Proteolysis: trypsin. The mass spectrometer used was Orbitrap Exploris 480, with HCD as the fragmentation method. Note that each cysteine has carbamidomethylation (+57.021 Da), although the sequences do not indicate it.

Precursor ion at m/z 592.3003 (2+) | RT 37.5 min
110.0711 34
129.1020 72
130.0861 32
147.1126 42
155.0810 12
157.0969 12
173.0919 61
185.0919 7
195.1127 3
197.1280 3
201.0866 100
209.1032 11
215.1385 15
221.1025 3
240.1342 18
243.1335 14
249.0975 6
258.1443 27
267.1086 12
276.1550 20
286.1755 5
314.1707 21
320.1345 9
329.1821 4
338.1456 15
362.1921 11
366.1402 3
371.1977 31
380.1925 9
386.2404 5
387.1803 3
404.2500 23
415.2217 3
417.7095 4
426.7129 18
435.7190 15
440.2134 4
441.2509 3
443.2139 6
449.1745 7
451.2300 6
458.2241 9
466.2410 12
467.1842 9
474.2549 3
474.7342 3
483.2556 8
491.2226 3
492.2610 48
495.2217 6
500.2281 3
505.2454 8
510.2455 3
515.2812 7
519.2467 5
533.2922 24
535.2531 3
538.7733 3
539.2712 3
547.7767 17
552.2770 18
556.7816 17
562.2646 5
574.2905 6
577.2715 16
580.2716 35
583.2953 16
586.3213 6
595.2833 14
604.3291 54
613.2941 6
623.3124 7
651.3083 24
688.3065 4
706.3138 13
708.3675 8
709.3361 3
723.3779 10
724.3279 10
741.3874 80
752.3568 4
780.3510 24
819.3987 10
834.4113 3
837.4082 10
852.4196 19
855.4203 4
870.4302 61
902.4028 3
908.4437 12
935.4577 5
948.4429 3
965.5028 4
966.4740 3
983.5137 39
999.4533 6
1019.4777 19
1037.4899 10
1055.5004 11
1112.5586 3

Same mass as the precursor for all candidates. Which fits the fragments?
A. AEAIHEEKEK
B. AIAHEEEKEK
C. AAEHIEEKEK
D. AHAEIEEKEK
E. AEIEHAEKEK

E = AEIEHAEKEK.

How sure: near certain, 99%
Identified fragments: y(1) 147.1126; y(2) 276.1550; y(3) 404.2500; y(4) 533.2922; y(5) 604.3291; y(6) 741.3874; y(6)^2+ 371.1977; y(7) 870.4302; y(7)^2+ 435.7190; y(8) 983.5137; y(8)^2+ 492.2610; y(9) 1112.5586; y(9)^2+ 556.7816; b(2) 201.0866; b(3) 314.1707; b(4) 443.2139; b(5) 580.2716; b(6) 651.3083; b(7) 780.3510; b(8) 908.4437; b(9) 1037.4899; b(9)^2+ 519.2467; y(1)-H2O 129.1020; y(1)-NH3 130.0861; y(2)-H2O 258.1443; y(3)-H2O 386.2404; y(4)-H2O 515.2812; y(5)-H2O 586.3213; y(6)-H2O 723.3779; y(6)-H2O^2+ 362.1921; y(7)-H2O 852.4196; y(7)-H2O^2+ 426.7129; y(8)-H2O 965.5028; y(8)-H2O^2+ 483.2556; y(9)-H2O^2+ 547.7767; b(5)-H2O 562.2646; b(9)-H2O 1019.4777; b(9)-H2O^2+ 510.2455; a(2) 173.0919; a(3) 286.1755; a(5) 552.2770; a(6) 623.3124; a(7) 752.3568; prec-H2O^2+ 583.2953; int(HA) 209.1032; int(EI-CO) 215.1385; int(EI) 243.1335; int(EH-H2O) 249.0975; int(EH) 267.1086; int(EHA-H2O) 320.1345; int(AEK) 329.1821; int(EHA) 338.1456; int(IEH) 380.1925; int(IEHA) 451.2300; int(AEKE) 458.2241; int(HAEK) 466.2410; int(EHAE) 467.1842; immonium H 110.0711